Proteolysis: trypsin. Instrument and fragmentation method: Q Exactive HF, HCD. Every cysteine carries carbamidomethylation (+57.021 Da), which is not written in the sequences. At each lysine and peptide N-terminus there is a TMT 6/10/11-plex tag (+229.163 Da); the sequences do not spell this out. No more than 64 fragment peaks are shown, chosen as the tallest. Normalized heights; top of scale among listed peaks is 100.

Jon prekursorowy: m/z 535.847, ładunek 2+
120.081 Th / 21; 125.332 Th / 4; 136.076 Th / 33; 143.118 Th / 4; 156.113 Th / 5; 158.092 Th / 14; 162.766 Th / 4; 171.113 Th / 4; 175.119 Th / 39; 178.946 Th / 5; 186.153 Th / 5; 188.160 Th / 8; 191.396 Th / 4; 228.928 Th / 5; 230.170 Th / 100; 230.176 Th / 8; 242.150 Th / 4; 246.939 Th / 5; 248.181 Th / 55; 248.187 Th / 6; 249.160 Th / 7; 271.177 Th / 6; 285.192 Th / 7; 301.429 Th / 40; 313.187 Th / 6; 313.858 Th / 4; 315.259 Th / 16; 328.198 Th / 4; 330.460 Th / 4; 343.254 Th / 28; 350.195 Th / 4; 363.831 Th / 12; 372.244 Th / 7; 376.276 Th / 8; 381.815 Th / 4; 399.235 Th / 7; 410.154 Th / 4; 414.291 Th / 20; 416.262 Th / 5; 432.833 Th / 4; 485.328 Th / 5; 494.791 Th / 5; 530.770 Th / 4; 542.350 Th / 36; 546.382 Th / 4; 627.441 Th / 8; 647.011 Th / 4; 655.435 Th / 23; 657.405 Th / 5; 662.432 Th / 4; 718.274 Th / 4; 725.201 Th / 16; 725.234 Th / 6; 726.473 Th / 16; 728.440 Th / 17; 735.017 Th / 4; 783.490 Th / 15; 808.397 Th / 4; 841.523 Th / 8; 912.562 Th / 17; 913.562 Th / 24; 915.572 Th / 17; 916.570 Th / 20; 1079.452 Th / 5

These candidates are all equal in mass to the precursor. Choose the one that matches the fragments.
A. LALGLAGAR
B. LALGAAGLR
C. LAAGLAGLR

C, which is LAAGLAGLR. b and y ion matches: 5 for A, 9 for B and 11 for C.

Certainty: 99%
Peaks accounted for:
* 230.170 = intact tag
* 175.119 = y1
* 542.350 = b4
* 343.254 = b1
* 655.435 = b5
* 414.291 = b2
* 728.440 = y8
* 726.473 = b6
* 315.259 = a1
* 783.490 = b7
* 158.092 = y1-NH3
* 627.441 = a5
* 399.235 = y4-NH3
* 313.187 = int AAGL
* 271.177 = y2-NH3
* 657.405 = y7
* 485.328 = b3
* 416.262 = y4
* 328.198 = y3-NH3
* 242.150 = int AGL